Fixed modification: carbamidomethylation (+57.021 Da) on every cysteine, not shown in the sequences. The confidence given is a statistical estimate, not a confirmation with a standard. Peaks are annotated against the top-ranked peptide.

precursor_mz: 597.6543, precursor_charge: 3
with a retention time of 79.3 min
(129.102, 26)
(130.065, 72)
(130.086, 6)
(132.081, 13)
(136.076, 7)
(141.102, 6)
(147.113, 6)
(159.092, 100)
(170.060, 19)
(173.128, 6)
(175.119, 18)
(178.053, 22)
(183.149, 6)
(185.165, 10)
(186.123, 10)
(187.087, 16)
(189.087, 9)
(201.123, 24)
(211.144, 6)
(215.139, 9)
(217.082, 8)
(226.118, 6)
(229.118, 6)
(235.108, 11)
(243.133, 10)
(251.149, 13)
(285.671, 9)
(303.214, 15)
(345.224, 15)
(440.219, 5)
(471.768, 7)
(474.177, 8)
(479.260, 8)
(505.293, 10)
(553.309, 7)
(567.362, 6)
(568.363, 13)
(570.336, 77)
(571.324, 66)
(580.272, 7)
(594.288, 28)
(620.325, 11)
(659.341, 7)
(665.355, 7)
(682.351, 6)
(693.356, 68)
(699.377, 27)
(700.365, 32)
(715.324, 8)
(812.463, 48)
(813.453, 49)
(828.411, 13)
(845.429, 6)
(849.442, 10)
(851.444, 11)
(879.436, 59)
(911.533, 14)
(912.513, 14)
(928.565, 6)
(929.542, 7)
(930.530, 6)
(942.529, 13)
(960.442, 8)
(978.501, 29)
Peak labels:
175.12: y1 +R
345.22: y3 +GL
570.34: y5 +PQ
285.67: y5++
699.38: y6 +E
812.46: y7 +I
911.53: y8 +V
251.15: b2 +HL
479.26: b4 +EV
594.29: b5 +D
693.36: b6 +V
879.44: b7 +W
440.22: b7++
978.50: b8 +V
659.34: b11++ +IEP
553.31: y5-NH3
682.35: y6-NH3
851.44: a7
201.12: internal-EV-CO
215.14: internal-LE-CO
226.12: internal-PQ
229.12: internal-EV
243.13: internal-LE
159.09: immonium W
Possible sequences:
  HLEVDVWVIEPQGLR as its M+1 isotope (favoured)
  HLEVDVWVIEPQ(deam)GLR (outside chance)
The 1 Da shift has two readings: isotope or deamidation.
Protein match: Inter-alpha-trypsin inhibitor heavy chain H2 (ITIH2, P19823) | Position in protein: 208-222 | Protein's organism: Homo sapiens | Precursor neutral mass: 1789.941 Da (M+1 peak)

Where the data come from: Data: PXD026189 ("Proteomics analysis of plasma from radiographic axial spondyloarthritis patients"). This sample is of Homo sapiens origin. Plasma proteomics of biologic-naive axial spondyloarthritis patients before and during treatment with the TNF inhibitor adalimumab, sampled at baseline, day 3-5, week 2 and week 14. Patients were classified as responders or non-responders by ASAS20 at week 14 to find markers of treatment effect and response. The sample: material: depleted plasma; treatment: adalimumab; clinical group: axial spondyloarthritis, non-responder. The proteins had been digested by trypsin. Instrument = Q Exactive HF.